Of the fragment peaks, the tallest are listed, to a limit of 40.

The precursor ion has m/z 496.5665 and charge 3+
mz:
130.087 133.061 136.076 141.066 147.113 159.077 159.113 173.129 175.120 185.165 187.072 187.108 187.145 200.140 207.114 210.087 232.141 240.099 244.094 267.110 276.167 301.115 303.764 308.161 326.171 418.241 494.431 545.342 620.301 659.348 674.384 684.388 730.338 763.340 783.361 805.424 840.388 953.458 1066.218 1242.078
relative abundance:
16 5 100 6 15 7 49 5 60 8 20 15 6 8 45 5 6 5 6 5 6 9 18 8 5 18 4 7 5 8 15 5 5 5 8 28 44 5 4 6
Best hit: AYGENIGYSDKDR
Confidence in the match: 0.99
Runners-up: nothing close
Chemical formula: C63H94N18O24; Monoisotopic mass: 1486.6688 Da; Intensity explained: 54%; Bonds covered: 6 of 12; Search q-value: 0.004; Neutral mass: 1486.678 Da
Matched peaks: {"imm Y": 136.076, "GE-CO internal": 159.077, "y1+": 175.120, "GE internal": 187.072, "a2+": 207.114, "EN internal": 244.094, "GEN internal": 301.115, "y3+": 418.241, "y5+": 620.301, "y6+": 783.361, "y7+": 840.388, "y8+": 953.458}

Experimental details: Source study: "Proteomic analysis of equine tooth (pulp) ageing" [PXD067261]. This sample is of Equus caballus origin. Experimental condition: material: dental pulp of cheek tooth; extract: guanidine hydrochloride extract. Digest: trypsin. Recorded on Q Exactive HF.